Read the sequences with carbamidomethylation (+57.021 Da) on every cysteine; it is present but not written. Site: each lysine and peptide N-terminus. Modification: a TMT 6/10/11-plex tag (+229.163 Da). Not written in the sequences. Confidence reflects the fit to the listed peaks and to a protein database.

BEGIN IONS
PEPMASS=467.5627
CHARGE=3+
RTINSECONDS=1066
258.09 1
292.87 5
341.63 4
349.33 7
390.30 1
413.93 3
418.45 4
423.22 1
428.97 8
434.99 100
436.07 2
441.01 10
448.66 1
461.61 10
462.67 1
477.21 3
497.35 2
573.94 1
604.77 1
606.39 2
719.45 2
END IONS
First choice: ERS[Phospho]LESSQR (99%)
Elemental formula: C50[13C]4H95N17[15N]O23P
Calculated mass: 1399.6660 Da
Mass error: +0.2 ppm
Backbone bonds with an ion: 3 of 8
Observed mass: 1399.666 Da
Order taken from the database: E1-S3, S6-R9
Fragment assignments:
292.87: b3-H3PO4++
349.33: b4-H3PO4++
413.93: b5-H3PO4++
434.99: p-H3PO4+++
461.61: p-H2O+++
477.21: y4+
606.39: y5+
719.45: y6+

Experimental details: The sample was obtained from Mus musculus. Conditions of this sample: material: striatum; treatment: L-DOPA; extract: phosphopeptide enrichment (Fe-NTA). Protease: trypsin. The measurements used Orbitrap Fusion as the mass spectrometer and CID for fragmentation. MS2 resolution: low (0.5 m/z tolerance).